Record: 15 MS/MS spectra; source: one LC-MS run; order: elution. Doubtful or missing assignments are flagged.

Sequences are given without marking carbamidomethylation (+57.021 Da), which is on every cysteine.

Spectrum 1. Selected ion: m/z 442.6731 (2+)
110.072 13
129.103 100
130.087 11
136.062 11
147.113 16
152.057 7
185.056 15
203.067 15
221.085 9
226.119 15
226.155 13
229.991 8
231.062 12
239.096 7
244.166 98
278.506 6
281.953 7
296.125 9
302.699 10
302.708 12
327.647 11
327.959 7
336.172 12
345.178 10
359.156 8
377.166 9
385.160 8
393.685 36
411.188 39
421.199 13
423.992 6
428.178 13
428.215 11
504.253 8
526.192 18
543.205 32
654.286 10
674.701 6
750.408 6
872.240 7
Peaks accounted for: 147.11 is y1, 244.17 is y2, 526.19 is y4, 654.29 is y5, 327.65 is y5++, 385.16 is y6++, 231.06 is b2, 359.16 is b3, 129.10 is y1-H2O, 130.09 is y1-NH3, 226.16 is y2-H2O, 428.22 is y4-H3PO4, 336.17 is y6-H3PO4++, 543.21 is b5-H3PO4, 203.07 is a2, 393.69 is prec-H3PO4++
Proposed peptide: DDKDS(ph)PK 99%
Formula: C32H54N9O18P
From protein: Sodium/potassium-transporting ATPase subunit alpha-3 (ATP1A3, P13637)

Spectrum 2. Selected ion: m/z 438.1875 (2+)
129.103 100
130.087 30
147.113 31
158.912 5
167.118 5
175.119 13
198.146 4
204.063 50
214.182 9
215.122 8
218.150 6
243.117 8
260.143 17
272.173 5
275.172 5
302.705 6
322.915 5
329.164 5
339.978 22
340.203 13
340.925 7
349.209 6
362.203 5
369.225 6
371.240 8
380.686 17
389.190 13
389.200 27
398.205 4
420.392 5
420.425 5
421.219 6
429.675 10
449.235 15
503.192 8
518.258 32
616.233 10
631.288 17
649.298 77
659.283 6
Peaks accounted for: 147.11 is y1, 218.15 is y2, 275.17 is y3, 362.20 is y4, 449.24 is y5, 616.23 is y6, 260.14 is b2, 129.10 is y1-H2O, 130.09 is y1-NH3, 518.26 is y6-H3PO4, 649.30 is y7-H3PO4, 243.12 is b2-NH3, 329.16 is b3-H3PO4, 631.29 is b7-H3PO4, 389.20 is prec-H3PO4++, 429.68 is prec-NH3++
Proposed peptide: KMS(ph)SSGAK 98%
Formula: C31H59N10O15PS
From protein: 2',3'-cyclic-nucleotide 3'-phosphodiesterase (CNP, P09543)

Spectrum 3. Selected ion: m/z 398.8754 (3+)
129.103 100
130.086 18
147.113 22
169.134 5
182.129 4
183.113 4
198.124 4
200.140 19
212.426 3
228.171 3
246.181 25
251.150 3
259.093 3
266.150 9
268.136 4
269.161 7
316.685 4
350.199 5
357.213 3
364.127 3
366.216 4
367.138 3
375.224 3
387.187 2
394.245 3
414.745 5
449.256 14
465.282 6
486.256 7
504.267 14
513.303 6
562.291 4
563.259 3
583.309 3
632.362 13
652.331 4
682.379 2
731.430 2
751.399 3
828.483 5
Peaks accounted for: 147.11 is y1, 246.18 is y2, 375.22 is y3, 504.27 is y4, 632.36 is y5, 316.69 is y5++, 731.43 is y6, 366.22 is y6++, 828.48 is y7, 414.75 is y7++, 562.29 is y9++, 200.14 is b2, 367.14 is b3, 563.26 is b5, 129.10 is y1-H2O, 130.09 is y1-NH3, 228.17 is y2-H2O, 357.21 is y3-H2O, 486.26 is y4-H2O, 449.26 is y8-H3PO4++, 513.30 is y9-H3PO4++, 182.13 is b2-H2O, 183.11 is b2-NH3, 269.16 is b3-H3PO4, 465.28 is b5-H3PO4, 259.09 is internal-EE, 364.13 is internal-S(ph)PV, 387.19 is internal-KEE, 583.31 is internal-PVKEE, 682.38 is internal-PVKEEV
Proposed peptide: AKS(ph)PVKEEVK 99%
Formula: C49H88N13O19P
From protein: Neurofilament heavy polypeptide (NEFH, P12036)

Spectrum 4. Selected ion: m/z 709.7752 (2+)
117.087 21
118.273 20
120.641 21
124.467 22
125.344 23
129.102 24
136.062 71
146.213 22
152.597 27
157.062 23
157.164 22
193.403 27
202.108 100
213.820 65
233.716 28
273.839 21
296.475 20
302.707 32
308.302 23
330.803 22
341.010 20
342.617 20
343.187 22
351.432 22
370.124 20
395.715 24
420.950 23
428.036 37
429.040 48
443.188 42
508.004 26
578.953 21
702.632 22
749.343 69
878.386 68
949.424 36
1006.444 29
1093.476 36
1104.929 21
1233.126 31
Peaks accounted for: 749.34 is y7, 878.39 is y8, 949.42 is y9, 1006.44 is y10, 1093.48 is y11, 443.19 is b6-H3PO4
Proposed peptide: S(ph)ASSGAEGDVSSER 80% or SAS(ph)SGAEGDVSSER 10%
The doubt is over which residue is modified.
From protein: D-aminoacyl-tRNA deacylase 1 (DTD1, Q8TEA8)

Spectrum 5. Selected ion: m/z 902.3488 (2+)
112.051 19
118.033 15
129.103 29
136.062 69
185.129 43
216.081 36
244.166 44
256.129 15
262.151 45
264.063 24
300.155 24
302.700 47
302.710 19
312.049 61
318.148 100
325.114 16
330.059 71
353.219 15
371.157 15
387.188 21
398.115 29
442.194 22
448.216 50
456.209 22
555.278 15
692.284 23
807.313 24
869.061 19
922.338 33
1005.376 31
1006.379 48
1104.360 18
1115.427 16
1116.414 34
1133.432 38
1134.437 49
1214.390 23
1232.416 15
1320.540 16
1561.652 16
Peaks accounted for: 262.15 is y2, 448.22 is y4, 692.28 is y6, 807.31 is y7, 922.34 is y8, 185.13 is b2, 300.16 is b3, 387.19 is b4, 1005.38 is y9-H3PO4, 1133.43 is y10-H3PO4, 1214.39 is y10-NH3, 456.21 is b5-H2O, 555.28 is b6-H2O, 1134.44 is y10-H3PO4 13C
Proposed peptide: IADSSVQT(ph)DDEDGESR 99%
Formula: C66H107N20O37P
From protein: Protein bassoon (BSN, Q9UPA5)

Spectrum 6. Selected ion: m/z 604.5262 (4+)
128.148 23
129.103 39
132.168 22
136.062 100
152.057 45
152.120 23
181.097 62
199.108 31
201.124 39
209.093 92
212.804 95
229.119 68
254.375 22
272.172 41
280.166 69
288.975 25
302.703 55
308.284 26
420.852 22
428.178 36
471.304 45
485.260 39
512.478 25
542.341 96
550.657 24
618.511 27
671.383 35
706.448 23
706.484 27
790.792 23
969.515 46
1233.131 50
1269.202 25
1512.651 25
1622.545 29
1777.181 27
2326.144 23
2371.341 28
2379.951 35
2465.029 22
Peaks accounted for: 272.17 is y2, 471.30 is y4, 542.34 is y5, 671.38 is y6, 969.52 is y9, 485.26 is y9++, 209.09 is b2-H2O, 199.11 is a2, 428.18 is internal-EPSN
Proposed peptide: EPVEETDRPS(ph)PEPSNEAAKPR 75% or EPVEET(ph)DRPSPEPSNEAAKPR 10%
The doubt is over which residue is modified.
From protein: Opioid growth factor receptor-like protein 1 (OGFRL1, Q5TC84)

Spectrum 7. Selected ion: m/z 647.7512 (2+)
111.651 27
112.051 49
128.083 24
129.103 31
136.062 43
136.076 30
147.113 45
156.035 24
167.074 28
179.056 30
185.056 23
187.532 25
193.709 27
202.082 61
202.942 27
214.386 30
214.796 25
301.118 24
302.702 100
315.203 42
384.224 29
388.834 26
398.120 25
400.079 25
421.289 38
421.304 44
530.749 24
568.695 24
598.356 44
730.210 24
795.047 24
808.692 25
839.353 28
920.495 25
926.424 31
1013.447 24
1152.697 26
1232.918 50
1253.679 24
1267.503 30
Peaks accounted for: 147.11 is y1, 315.20 is y3, 926.42 is y8, 202.08 is b2, 129.10 is y1-H2O, 384.22 is y4-H3PO4, 598.36 is y6-H3PO4, 185.06 is b2-NH3
Proposed peptide: SNS(ph)TETLS(ph)PAK 90%
Formula: C46H81N13O26P2
From protein: Disintegrin and metalloproteinase domain-containing protein 22 (ADAM22, Q9P0K1)

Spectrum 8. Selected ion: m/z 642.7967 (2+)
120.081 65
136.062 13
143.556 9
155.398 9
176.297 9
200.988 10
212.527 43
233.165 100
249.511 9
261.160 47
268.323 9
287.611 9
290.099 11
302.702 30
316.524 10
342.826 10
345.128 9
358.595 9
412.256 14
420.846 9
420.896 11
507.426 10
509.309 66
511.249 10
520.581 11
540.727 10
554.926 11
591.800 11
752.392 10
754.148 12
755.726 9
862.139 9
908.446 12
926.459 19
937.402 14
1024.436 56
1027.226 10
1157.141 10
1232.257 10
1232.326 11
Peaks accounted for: 412.26 is y4, 509.31 is y5, 937.40 is y9, 1024.44 is y10, 261.16 is b2, 752.39 is y8-H3PO4, 926.46 is y10-H3PO4, 233.17 is a2, 120.08 is imm(F)
Proposed peptide: LFSSSSS(ph)PPPAK 40% or LFSSS(ph)SSPPPAK 30% or LFSSSS(ph)SPPPAK 15%
The doubt is over which residue is modified.
From protein: C-Jun-amino-terminal kinase-interacting protein 3 (MAPK8IP3, Q9UPT6)

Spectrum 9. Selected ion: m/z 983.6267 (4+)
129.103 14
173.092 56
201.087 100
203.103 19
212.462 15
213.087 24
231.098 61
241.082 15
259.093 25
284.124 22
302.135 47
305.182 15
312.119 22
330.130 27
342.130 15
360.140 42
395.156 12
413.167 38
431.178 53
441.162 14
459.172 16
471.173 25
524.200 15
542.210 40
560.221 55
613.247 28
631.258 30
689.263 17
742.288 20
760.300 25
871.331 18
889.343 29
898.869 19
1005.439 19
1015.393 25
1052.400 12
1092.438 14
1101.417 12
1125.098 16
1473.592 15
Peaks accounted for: 305.18 is y3, 1005.44 is y9, 201.09 is b2, 302.14 is b3, 431.18 is b4, 560.22 is b5, 631.26 is b6, 760.30 is b7, 889.34 is b8, 129.10 is y1-H2O, 1052.40 is y18-NH3++, 284.12 is b3-H2O, 413.17 is b4-H2O, 542.21 is b5-H2O, 613.25 is b6-H2O, 742.29 is b7-H2O, 871.33 is b8-H2O, 173.09 is a2, 203.10 is internal-ET-CO, 213.09 is internal-ET-H2O, 231.10 is internal-ET, 241.08 is internal-EE-H2O, 259.09 is internal-EE, 312.12 is internal-EEA-H2O, 330.13 is internal-EEA, 342.13 is internal-ETE-H2O, 360.14 is internal-ETE, 459.17 is internal-EEAE, 471.17 is internal-PEED
Proposed peptide: AETEEAEEPEEDGEEHVCVSAS(ph)KHS(ph)PTEDEESAK 40% or AETEEAEEPEEDGEEHVCVS(ph)ASKHS(ph)PTEDEESAK 40% or AETEEAEEPEEDGEEHVCVS(ph)AS(ph)KHSPTEDEESAK 10%
The doubt is over which residue is modified.
From protein: Microtubule-associated protein 1B (MAP1B, P46821)

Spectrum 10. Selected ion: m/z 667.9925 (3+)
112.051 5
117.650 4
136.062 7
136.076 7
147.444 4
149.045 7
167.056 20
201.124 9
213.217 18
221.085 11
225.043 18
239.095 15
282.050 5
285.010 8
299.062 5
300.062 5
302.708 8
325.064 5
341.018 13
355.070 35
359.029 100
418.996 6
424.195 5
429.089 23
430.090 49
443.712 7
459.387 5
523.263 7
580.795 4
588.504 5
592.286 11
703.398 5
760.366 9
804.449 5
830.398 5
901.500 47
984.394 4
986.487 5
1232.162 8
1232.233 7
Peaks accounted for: 703.40 is y6, 804.45 is y7, 901.50 is y8, 424.20 is b4, 523.26 is b5, 592.29 is b6-H3PO4, 984.39 is b9-H2O
Proposed peptide: HGQTVS(ph)PQSVPTTNLEVK 85%
Formula: C82H137N24O32P
From protein: Electroneutral sodium bicarbonate exchanger 1 (SLC4A8, Q2Y0W8)

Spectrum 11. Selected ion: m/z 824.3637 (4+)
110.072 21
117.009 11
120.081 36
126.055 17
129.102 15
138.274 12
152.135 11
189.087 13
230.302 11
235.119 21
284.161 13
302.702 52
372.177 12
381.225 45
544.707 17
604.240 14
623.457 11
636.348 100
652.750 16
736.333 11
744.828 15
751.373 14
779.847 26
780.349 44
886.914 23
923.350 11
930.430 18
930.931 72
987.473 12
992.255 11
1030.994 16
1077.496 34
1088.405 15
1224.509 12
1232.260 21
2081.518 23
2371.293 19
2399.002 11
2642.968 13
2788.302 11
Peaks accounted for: 381.23 is y3, 636.35 is y6, 751.37 is y7, 1077.50 is y10, 779.85 is y15++, 886.91 is y17++, 930.43 is y18++, 1088.41 is b9, 544.71 is b9++, 129.10 is y1-H2O, 652.75 is b11-H2O++, 189.09 is internal-ST, 235.12 is internal-HP, 110.07 is imm(H), 120.08 is imm(F), 780.35 is y15++ 13C
Proposed peptide: T(ph)PSELHNDNFSLSTIAEGSHPNDDPSAPHK 70% or TPS(ph)ELHNDNFSLSTIAEGSHPNDDPSAPHK 20%
The doubt is over which residue is modified.

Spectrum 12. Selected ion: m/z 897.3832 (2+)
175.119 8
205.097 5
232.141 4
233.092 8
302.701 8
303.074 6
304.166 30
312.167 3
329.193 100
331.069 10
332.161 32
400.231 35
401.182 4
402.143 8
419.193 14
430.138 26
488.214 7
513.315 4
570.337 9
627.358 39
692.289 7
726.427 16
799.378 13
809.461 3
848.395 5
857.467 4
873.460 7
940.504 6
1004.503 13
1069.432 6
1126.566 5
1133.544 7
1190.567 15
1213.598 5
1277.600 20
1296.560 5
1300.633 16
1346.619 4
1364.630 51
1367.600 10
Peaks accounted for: 175.12 is y1, 232.14 is y2, 329.19 is y3, 400.23 is y4, 513.32 is y5, 570.34 is y6, 627.36 is y7, 726.43 is y8, 857.47 is y9, 1004.50 is y10, 1133.54 is y11, 1190.57 is y12, 1277.60 is y13, 1364.63 is y14, 331.07 is b2, 430.14 is b3, 312.17 is y3-NH3, 940.50 is y10-CH4SO, 1126.57 is y12-CH4SO, 1213.60 is y13-CH4SO, 1300.63 is y14-CH4SO, 1346.62 is y14-H2O, 233.09 is b2-H3PO4, 332.16 is b3-H3PO4, 419.19 is b4-H3PO4, 692.29 is b7-H3PO4, 1069.43 is b10-H3PO4, 1296.56 is b13-H3PO4, 1367.60 is b14-H3PO4, 303.07 is a2, 402.14 is a3, 848.40 is prec-H3PO4++
Proposed peptide: S(ph)YVSSGEM(ox)MVGGLAPGR 60% or S(ph)YVSSGEMM(ox)VGGLAPGR 40%
The doubt is over which residue is modified.
From protein: Glial fibrillary acidic protein (GFAP, P14136)

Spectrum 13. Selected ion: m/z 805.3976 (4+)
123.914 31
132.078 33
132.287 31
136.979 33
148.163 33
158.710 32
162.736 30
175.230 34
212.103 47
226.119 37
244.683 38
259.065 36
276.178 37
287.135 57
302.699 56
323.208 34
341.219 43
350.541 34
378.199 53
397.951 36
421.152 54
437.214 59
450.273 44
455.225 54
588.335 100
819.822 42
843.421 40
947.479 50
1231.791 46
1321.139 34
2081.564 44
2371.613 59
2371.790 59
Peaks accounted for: 378.20 is y4, 588.34 is y6, 947.48 is y10, 287.14 is b4, 455.23 is b6, 212.10 is b3-H2O, 437.21 is b6-H2O, 226.12 is internal-AGP, 450.27 is internal-PGPVV
Proposed peptide: ASAGPAPGPVVTAEGLHPSLPS(ph)PTGNSTPLGSSK 30% or ASAGPAPGPVVTAEGLHPS(ph)LPSPTGNSTPLGSSK 15% or ASAGPAPGPVVT(ph)AEGLHPSLPSPTGNSTPLGSSK 10%
The doubt is over which residue is modified.

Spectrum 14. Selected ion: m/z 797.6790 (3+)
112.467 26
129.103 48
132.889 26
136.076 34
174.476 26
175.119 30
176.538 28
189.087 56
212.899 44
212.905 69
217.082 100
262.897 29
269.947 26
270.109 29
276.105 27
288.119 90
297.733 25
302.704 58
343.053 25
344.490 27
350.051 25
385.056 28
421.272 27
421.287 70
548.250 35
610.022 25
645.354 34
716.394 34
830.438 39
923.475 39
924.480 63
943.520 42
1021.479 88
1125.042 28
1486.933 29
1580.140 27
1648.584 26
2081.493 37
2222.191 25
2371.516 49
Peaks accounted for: 645.35 is y5, 716.39 is y6, 830.44 is y7, 943.52 is y8, 288.12 is b3, 129.10 is y1-H2O, 270.11 is b3-H2O, 136.08 is imm(Y)
Proposed peptide: SAEDLTDGSY(ph)DDVLNAEQLQK 45% or SAEDLTDGS(ph)YDDVLNAEQLQK 25% or SAEDLT(ph)DGSYDDVLNAEQLQK 15%
The doubt is over which residue is modified.

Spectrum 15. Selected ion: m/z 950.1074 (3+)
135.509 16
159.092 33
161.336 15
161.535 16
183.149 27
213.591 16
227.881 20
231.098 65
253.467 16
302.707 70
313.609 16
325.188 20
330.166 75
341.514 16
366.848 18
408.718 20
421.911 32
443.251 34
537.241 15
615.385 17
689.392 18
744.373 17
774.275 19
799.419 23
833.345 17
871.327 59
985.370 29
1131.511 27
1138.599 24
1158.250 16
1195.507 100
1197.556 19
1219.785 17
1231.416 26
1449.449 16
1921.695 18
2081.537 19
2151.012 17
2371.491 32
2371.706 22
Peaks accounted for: 774.28 is y6, 871.33 is y7, 985.37 is y8, 1195.51 is y10, 231.10 is b2, 330.17 is b3, 443.25 is b4, 799.42 is b7, 1138.60 is b10, 1131.51 is y10-CH4SO, 325.19 is internal-PIN, 159.09 is imm(W)
Proposed peptide: TEVLLDQPEIWGSGQPINPSM(ox)ES(ph)PK 85% or TEVLLDQPEIWGSGQPINPS(ph)M(ox)ESPK 5%
The doubt is over which residue is modified.
Formula: C121H191N30O45PS
From protein: SH3-containing GRB2-like protein 3-interacting protein 1 (SGIP1, Q9BQI5)

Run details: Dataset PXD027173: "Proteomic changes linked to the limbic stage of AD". Derived from Homo sapiens. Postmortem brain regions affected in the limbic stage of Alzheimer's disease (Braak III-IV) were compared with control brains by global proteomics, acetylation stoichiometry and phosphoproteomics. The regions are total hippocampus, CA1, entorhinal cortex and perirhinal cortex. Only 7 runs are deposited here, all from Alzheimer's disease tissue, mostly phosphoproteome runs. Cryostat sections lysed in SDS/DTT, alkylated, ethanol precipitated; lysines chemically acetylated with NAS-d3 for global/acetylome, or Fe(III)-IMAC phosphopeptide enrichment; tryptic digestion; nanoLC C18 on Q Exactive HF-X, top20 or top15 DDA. Experimental condition: material: brain tissue, CA1 field of hippocampus; clinical group: Alzheimer's disease (Braak stage III-IV); extract: Fe(III)-IMAC phosphopeptide enrichment. Proteolytic enzyme: trypsin. Fragmentation | HCD.